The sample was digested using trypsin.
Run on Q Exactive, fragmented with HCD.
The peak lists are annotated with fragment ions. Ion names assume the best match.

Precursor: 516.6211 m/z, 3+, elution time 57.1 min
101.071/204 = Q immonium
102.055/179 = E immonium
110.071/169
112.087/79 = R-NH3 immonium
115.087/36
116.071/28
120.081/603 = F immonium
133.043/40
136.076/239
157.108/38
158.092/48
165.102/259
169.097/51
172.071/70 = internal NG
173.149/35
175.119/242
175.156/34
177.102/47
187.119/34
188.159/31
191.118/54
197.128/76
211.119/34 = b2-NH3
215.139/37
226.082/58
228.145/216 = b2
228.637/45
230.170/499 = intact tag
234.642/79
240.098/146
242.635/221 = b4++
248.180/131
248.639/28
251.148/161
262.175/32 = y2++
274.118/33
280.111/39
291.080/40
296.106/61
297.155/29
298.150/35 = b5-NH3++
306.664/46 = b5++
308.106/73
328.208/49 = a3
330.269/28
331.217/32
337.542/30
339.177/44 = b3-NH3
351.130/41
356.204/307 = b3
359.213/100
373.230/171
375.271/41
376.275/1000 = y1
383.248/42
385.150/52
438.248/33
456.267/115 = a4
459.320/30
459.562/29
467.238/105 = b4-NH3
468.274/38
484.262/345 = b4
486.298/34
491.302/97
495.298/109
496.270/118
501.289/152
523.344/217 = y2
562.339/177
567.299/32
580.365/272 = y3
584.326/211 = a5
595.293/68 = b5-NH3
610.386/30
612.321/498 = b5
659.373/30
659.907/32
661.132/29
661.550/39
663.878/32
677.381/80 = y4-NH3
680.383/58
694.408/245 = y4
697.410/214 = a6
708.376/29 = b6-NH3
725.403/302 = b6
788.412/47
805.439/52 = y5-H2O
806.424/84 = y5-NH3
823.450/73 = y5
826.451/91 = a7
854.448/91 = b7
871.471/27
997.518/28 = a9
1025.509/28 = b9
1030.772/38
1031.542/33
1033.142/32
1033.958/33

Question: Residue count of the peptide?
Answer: Length: 11 residues.

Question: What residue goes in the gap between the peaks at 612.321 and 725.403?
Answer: Spacing 113.082 -> leucine or isoleucine (L/I), residue mass 113.084.

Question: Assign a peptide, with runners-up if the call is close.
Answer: RAQQQLENGFK[TMT6plex]
Certainty: very strong, 99%